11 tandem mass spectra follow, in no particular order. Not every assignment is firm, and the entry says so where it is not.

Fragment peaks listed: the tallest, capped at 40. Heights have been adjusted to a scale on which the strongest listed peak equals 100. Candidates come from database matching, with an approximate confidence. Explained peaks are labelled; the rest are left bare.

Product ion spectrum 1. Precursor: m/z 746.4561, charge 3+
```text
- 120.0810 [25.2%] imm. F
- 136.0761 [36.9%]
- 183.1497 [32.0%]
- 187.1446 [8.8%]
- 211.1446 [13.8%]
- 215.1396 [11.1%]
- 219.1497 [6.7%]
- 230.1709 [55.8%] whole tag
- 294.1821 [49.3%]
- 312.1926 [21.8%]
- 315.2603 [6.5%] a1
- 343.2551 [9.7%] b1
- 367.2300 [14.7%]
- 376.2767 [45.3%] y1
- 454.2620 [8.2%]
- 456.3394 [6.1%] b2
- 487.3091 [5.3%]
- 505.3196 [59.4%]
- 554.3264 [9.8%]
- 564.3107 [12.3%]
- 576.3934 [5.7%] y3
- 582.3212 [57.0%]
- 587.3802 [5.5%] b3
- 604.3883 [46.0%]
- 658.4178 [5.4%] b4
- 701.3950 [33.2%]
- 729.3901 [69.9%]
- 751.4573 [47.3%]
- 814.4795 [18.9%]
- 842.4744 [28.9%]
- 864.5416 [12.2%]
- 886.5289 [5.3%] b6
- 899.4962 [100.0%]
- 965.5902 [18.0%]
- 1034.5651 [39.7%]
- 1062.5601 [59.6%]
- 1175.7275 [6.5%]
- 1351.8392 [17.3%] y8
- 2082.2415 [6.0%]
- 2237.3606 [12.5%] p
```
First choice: (tmt)-ILMAIN(deam)GK(tmt)VFDVTK(tmt)
Probability correct: 80%

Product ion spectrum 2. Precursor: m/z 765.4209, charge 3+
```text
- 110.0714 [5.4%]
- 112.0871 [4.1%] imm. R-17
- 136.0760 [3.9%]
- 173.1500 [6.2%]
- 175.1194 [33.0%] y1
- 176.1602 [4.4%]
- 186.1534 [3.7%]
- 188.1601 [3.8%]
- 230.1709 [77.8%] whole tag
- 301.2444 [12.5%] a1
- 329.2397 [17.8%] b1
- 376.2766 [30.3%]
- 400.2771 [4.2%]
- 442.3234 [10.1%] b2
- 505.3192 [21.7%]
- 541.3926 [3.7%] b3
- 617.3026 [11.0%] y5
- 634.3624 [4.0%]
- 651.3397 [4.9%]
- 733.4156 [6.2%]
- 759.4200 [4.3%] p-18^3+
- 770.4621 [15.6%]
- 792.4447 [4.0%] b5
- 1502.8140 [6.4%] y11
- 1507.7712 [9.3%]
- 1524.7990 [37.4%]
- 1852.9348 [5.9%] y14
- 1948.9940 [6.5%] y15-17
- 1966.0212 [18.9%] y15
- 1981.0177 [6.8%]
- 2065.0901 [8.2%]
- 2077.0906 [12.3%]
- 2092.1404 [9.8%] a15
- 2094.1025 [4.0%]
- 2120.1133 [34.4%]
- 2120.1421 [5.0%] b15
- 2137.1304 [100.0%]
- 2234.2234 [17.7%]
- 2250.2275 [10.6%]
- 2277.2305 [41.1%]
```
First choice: (tmt)-VLVNDAQK(tmt)VTEGQQER + a sodium ion in place of a proton (+21.982 Da) (site open)
Probability correct: 40%

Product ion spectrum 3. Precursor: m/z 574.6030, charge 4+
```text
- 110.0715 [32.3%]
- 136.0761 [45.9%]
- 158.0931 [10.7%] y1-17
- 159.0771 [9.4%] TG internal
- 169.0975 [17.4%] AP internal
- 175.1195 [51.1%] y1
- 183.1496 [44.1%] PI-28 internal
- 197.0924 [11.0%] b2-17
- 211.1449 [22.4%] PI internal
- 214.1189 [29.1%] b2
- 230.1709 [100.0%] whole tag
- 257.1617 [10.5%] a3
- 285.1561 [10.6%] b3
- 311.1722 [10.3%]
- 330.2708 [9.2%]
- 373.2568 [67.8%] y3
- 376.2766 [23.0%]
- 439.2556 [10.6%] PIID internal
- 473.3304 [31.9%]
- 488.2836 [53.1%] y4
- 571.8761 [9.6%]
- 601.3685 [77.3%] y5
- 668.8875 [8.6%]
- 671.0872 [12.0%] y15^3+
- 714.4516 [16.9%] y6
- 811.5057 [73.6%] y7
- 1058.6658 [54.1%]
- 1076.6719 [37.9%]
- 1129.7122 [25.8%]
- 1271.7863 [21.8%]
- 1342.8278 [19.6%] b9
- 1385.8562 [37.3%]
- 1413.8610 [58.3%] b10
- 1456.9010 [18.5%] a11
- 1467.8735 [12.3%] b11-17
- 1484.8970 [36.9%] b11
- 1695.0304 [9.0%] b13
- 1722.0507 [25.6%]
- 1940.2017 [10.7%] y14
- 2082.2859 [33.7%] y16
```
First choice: VNAAK(tmt)NK(tmt)TGAAPIIDVVR
Probability correct: 99%
Chemical formula: C96[13C]8H181N27[15N]2O28; Precursor error: -0.5 ppm; Explained intensity: 69%; Backbone bonds with an ion: 11 of 17; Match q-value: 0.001; Protein: Large ribosomal subunit protein uL15 (RPL27A, P46776); Order not shown by the fragments: V1-N2, K5-G9

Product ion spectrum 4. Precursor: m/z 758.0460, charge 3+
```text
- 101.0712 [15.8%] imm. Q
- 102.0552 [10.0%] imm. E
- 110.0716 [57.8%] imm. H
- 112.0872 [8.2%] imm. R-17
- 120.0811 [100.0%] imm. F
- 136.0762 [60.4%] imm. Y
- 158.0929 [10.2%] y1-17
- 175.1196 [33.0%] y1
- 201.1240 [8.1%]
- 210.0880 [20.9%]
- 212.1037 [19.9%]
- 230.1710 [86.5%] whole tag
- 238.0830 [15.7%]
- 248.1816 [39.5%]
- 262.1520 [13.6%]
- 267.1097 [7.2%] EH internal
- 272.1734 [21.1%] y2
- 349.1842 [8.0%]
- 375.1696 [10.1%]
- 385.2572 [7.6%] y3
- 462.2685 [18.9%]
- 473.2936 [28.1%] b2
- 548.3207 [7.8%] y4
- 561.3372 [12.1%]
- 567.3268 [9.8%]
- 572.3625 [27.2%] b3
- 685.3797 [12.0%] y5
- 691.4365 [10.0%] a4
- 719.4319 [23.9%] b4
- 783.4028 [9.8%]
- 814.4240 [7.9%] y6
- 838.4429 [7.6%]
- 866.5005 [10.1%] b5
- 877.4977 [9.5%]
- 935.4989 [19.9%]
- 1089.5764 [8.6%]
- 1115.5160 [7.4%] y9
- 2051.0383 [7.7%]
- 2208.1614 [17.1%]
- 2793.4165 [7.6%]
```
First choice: K(tmt)DVFFYQADDEHYIPR
Probability correct: 80%
Other possibilities: (tmt)-KDVFFYQADDEHYIPR (15%)

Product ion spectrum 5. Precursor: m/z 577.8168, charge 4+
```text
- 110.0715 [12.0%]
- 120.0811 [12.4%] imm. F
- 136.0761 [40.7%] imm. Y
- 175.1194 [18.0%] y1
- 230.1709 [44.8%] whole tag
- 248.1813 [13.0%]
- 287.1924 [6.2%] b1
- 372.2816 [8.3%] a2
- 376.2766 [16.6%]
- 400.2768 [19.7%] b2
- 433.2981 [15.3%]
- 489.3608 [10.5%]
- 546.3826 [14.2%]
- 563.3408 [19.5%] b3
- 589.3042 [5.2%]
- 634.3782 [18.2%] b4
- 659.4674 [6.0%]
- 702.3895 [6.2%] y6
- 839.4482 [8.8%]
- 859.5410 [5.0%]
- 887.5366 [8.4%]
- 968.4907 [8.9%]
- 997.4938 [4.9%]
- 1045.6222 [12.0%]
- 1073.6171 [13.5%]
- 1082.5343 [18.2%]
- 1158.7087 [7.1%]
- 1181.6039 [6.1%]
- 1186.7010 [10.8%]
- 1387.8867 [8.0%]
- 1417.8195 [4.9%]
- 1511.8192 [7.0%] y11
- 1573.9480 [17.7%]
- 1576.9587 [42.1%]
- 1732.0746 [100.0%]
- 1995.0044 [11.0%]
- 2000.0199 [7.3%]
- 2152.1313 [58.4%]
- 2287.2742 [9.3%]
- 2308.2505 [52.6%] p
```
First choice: (tmt)-GIYAYGFEK(tmt)PSAIQQR, carrying a sodium ion in place of a proton (+21.982 Da) at an undetermined site
Probability correct: 40%

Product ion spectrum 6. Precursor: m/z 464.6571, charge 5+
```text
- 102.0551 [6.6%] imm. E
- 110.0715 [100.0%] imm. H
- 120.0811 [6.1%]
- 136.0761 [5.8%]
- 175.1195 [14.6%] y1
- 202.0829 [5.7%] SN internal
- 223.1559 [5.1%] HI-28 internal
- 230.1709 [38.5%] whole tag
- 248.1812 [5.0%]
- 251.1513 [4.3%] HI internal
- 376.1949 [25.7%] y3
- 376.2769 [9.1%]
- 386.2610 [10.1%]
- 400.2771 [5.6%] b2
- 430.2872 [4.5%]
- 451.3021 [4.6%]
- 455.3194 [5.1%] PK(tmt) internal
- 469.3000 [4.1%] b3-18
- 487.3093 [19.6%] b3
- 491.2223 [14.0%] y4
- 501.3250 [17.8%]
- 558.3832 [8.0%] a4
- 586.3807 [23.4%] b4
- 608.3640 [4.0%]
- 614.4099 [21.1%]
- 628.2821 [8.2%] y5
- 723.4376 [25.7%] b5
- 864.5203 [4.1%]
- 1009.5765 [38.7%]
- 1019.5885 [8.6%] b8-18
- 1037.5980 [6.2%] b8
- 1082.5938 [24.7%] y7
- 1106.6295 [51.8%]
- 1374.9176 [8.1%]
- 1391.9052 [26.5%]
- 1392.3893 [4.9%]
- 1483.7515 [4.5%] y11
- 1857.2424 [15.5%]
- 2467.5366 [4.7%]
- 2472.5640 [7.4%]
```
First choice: (tmt)-GISVHISNAEPK(tmt)HN(deam)SNR
Probability correct: 98%
Chemical formula: C93[13C]8H165N29[15N]2O31; Precursor error: -0.2 ppm; Explained intensity: 59%; Backbone bonds with an ion: 11 of 16; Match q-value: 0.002; Protein: TAR DNA-binding protein 43 (TARDBP, Q13148); Order not shown by the fragments: G1-I2, S7-N8, A9-E10, P11-K12, S15-N16

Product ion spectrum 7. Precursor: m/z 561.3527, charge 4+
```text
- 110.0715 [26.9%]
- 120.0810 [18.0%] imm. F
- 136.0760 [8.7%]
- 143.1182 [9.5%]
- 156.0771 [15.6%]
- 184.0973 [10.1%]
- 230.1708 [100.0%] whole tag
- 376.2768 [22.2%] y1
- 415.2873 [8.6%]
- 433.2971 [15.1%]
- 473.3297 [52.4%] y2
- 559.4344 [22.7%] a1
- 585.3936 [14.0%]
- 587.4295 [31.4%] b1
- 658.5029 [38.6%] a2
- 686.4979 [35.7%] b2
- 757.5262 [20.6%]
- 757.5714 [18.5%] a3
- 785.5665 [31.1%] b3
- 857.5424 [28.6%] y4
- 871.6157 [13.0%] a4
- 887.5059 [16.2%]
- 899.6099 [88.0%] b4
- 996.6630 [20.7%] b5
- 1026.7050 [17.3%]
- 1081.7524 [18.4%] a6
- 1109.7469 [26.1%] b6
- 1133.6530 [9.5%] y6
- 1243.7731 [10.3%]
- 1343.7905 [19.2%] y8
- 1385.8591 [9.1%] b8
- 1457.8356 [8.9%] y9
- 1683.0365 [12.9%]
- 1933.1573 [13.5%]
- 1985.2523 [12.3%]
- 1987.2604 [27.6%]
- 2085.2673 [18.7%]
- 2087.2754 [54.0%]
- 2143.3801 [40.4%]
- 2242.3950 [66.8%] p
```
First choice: (tmt)-K(tmt)VVNPLFEK(succ)RPK(tmt)
Probability correct: 90%
Chemical formula: C96[13C]12H179N22[15N]3O25; Precursor error: -0.0 ppm; Explained intensity: 66%; Backbone bonds with an ion: 9 of 11; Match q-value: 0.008; Protein: Large ribosomal subunit protein eL8 (RPL7A, P62424); Order not shown by the fragments: F7-E8, K9-R10

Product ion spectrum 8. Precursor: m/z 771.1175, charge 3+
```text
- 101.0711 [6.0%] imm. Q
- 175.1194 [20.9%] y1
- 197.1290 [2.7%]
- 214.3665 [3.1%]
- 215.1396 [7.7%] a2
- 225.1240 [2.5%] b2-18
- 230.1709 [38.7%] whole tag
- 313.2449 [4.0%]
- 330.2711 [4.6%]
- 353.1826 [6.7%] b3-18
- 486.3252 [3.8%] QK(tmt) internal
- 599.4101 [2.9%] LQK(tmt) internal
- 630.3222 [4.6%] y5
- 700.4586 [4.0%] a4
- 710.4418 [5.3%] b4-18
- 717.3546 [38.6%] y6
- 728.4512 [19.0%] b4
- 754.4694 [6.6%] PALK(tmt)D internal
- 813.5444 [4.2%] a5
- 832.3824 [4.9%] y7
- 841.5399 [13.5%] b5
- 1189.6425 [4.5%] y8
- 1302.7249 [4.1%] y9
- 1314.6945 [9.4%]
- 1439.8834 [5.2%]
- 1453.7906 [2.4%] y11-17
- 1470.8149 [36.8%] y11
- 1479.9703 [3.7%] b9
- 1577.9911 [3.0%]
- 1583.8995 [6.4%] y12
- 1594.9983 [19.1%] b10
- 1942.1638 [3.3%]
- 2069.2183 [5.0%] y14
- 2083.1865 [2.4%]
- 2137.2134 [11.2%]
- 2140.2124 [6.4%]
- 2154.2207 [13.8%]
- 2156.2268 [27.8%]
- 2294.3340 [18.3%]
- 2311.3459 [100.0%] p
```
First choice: ELQK(tmt)LPALK(tmt)DSPTQER
Probability correct: 99%
Chemical formula: C96[13C]8H177N25[15N]2O31; Precursor error: -0.3 ppm; Explained intensity: 76%; Backbone bonds with an ion: 9 of 15; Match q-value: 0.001; Protein: Serine/threonine-protein phosphatase 2A 56 kDa regulatory subunit delta isoform (PPP2R5D, Q14738); Order not shown by the fragments: E1-L2, Q3-K4, P6-A7, P12-E15

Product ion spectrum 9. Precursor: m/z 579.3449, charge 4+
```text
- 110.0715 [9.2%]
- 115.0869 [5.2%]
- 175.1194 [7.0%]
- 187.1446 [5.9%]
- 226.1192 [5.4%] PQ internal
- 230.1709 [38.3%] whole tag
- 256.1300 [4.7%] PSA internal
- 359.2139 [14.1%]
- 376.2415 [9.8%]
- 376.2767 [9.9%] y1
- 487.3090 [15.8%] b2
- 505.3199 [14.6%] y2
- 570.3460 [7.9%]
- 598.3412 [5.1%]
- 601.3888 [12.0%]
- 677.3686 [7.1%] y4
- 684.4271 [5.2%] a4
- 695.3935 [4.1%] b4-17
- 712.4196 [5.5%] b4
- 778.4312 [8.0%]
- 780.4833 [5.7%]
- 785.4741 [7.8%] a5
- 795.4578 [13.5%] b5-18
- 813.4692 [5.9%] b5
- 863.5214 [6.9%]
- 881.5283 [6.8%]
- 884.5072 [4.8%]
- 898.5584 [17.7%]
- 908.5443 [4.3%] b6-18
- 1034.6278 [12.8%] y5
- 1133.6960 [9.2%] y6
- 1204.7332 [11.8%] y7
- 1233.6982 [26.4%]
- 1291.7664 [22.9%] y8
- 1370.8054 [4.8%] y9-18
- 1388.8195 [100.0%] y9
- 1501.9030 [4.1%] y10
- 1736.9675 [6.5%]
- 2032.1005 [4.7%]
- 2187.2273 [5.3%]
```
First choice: EK(tmt)PQTLPSAVK(tmt)GDEK(tmt)
Probability correct: 98%
Chemical formula: C94[13C]12H179N22[15N]3O31; Precursor error: -0.3 ppm; Explained intensity: 65%; Backbone bonds with an ion: 11 of 14; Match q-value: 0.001; Protein: Nuclear inhibitor of protein phosphatase 1 (PPP1R8, Q12972); Order not shown by the fragments: E1-K2, P3-Q4, G12-D13

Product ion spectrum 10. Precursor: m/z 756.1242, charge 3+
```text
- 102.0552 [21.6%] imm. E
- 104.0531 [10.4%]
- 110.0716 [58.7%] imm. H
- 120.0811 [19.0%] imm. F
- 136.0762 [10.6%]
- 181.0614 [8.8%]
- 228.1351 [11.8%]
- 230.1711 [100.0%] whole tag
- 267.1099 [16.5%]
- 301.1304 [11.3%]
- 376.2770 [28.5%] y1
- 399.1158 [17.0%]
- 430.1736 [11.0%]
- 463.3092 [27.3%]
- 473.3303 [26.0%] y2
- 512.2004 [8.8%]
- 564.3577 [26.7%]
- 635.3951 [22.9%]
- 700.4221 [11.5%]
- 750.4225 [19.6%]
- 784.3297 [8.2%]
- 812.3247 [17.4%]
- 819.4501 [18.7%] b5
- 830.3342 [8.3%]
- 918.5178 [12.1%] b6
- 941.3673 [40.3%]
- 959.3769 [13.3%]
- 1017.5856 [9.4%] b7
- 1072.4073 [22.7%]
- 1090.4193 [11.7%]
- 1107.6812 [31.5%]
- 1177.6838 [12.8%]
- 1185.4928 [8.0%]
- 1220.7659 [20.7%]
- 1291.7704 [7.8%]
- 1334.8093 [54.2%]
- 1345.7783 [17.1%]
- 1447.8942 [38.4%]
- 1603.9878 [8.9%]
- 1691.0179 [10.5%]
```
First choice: (tmt)-VVFEDVVLHQATILPK(tmt)
Probability correct: 70%

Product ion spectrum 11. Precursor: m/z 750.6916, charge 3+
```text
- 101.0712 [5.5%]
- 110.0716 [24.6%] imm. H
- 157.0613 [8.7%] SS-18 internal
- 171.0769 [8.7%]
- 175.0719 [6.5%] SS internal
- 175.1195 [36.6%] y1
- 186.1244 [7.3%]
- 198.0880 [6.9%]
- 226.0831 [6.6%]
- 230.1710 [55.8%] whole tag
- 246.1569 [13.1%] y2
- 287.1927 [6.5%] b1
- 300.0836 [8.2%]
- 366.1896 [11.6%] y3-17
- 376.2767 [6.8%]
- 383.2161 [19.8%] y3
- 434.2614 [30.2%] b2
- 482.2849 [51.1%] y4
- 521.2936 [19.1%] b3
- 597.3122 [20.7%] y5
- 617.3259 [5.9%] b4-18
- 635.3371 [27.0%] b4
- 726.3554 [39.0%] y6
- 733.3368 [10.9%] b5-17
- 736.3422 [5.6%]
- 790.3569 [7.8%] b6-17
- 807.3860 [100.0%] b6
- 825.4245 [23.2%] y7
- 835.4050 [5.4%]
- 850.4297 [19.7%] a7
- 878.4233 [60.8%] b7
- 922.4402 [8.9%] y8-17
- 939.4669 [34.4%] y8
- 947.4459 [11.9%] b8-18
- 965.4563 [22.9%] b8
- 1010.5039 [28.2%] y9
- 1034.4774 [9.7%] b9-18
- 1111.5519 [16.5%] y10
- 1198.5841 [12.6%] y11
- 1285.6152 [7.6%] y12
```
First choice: (tmt)-GFSNDGASSSTANVEDVHAR
Probability correct: 99%
Chemical formula: C89[13C]4H145N28[15N]O36; Precursor error: +0.8 ppm; Explained intensity: 93%; Backbone bonds with an ion: 18 of 19; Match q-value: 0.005; Protein: 17S U2 SnRNP complex component HTATSF1 (HTATSF1, O43719); Order not shown by the fragments: D5-G6

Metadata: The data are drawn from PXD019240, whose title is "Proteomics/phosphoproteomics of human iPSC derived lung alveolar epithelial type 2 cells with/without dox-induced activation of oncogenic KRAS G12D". The sample material stems from Homo sapiens. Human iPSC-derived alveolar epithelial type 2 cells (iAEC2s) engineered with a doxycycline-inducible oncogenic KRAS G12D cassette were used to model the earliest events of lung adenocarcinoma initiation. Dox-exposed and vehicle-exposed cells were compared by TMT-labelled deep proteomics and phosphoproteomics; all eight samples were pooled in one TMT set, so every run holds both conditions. The proteins underwent trypsin digestion. The mass spectrometer used for acquisition was Q Exactive HF-X. Where isotope peaks gave a fragment's charge, it was converted to its singly charged m/z.